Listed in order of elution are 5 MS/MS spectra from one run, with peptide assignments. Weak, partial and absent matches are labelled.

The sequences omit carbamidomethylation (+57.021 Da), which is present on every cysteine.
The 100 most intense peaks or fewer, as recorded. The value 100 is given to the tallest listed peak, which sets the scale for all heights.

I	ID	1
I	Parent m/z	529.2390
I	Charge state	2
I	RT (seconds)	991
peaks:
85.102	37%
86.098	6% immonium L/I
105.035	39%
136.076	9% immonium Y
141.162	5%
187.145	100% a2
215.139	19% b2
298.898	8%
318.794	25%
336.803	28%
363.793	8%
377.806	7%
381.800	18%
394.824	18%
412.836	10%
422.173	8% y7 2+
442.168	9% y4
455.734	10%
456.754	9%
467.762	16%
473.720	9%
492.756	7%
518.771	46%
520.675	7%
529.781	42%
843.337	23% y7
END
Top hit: TLYTHGHND - high
PTMs: none; Formula: C45H64N14O16; Theoretical neutral mass: 1056.4625 Da; Intensity explained: 33%; Bond coverage: 2 of 8

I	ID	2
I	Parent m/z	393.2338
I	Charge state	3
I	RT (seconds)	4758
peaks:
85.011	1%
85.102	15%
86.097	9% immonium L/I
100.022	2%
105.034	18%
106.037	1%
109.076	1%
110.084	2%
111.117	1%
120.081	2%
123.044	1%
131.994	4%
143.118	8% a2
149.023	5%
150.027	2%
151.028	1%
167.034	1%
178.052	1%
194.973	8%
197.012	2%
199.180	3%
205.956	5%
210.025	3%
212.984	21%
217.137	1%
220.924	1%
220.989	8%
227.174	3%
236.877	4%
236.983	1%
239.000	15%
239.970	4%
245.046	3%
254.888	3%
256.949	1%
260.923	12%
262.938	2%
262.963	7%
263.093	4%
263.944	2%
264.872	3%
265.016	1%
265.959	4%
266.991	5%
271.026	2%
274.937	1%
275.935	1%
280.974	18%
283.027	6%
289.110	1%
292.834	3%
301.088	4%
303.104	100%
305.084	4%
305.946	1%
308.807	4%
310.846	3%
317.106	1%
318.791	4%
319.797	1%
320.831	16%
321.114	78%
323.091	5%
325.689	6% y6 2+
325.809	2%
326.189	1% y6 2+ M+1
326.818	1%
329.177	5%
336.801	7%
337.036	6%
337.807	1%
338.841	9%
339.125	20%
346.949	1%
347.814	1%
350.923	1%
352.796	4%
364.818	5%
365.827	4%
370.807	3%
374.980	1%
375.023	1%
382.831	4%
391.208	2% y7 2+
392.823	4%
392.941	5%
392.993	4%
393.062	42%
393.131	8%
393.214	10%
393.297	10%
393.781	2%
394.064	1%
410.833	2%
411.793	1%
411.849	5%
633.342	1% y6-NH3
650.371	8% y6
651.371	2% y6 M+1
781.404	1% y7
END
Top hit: AVLIMPGHAIR - low

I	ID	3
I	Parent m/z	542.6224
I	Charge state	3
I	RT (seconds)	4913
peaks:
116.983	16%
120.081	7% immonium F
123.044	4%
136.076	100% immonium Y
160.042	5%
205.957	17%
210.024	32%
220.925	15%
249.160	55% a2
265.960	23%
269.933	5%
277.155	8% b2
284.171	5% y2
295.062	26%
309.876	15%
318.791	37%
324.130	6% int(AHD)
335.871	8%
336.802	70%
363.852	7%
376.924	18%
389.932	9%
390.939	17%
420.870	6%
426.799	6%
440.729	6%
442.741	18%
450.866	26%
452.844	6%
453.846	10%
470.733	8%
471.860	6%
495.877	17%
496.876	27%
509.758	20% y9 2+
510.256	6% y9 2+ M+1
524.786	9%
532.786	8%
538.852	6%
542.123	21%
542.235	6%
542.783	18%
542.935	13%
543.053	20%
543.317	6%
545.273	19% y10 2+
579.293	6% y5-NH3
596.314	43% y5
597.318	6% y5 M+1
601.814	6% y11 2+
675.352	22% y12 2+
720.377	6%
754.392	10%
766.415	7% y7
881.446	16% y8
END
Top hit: YLFLAHDAVPNTHK - high
PTMs: none; Formula: C76H112N20O20; Theoretical neutral mass: 1624.8362 Da; Intensity explained: 36%; Bond coverage: 8 of 13

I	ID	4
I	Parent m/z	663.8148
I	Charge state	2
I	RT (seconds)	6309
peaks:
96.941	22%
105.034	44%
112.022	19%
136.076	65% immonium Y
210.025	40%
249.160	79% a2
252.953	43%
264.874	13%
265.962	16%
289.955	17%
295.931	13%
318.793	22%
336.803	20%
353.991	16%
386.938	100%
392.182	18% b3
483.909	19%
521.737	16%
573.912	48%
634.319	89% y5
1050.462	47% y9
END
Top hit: YIDVSDPFNEK - high
PTMs: none; Formula: C60H87N13O21; Theoretical neutral mass: 1325.6139 Da; Intensity explained: 39%; Bond coverage: 3 of 10

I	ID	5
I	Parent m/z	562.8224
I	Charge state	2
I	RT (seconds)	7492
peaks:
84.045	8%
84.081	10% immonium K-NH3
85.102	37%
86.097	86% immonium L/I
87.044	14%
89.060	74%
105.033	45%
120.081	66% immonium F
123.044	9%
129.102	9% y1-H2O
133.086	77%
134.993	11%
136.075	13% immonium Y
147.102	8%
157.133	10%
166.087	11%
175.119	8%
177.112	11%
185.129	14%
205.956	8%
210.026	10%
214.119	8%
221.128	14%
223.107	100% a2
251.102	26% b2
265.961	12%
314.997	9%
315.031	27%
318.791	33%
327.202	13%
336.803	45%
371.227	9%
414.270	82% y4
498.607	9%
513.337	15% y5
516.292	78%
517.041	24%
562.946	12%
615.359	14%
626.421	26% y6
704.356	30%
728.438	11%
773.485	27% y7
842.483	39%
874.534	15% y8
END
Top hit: SYTFLVPGLK - very high
PTMs: none; Formula: C55H85N11O14; Theoretical neutral mass: 1123.6277 Da; Intensity explained: 39%; Bond coverage: 5 of 9

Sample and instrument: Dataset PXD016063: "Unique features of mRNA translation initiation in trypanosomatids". Species in the dataset: Leishmania tarentolae and Trypanosoma cruzi strain CL Brener. The study determines the cryo-EM structure of the 43S pre-initiation complex from Trypanosoma cruzi and compares features with mammals. Mass spectrometry identified the protein composition of purified initiation complexes, including a kinetoplastid-specific DDX60-like helicase. The protease used was trypsin. MS/MS acquired on Q Exactive.